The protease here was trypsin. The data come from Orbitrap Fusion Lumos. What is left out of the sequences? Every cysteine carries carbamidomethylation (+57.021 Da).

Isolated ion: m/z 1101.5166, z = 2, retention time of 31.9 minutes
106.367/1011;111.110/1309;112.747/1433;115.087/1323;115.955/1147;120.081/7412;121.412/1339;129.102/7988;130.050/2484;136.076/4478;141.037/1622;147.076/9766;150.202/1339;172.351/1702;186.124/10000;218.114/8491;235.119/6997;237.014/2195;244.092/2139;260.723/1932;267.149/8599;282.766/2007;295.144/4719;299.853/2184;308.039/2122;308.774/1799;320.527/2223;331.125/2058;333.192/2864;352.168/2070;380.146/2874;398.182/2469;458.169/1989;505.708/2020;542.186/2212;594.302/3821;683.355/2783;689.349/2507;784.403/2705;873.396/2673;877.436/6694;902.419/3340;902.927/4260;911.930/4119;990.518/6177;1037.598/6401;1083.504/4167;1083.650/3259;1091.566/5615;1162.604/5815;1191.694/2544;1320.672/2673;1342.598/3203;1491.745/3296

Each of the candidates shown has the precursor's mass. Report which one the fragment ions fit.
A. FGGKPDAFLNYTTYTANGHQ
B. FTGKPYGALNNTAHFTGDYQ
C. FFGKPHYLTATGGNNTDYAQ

(C)

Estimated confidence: near certain
What each peak is: 147.076 = y1 +Q | 218.114 = y2 +A | 295.144 = b2 +FF | 352.168 = b3 +G | 877.436 = b7 | 990.518 = b8 +L | 1091.566 = b9 +T | 1162.604 = b10 +A | 1320.672 = b12 +TG | 689.349 = b13++ +G | 1491.745 = b14 +N | 130.050 = y1-NH3 | 902.419 = b17-H2O++ | 267.149 = a2 | 186.124 = int GK | 235.119 = int PH | 331.125 = int NTD | 333.192 = int FGK | 380.146 = int TDY | 398.182 = int PHY | 683.355 = int PHYLTA | 120.081 = imm. F | 136.076 = imm. Y | 902.927 = b17-H2O++ M+1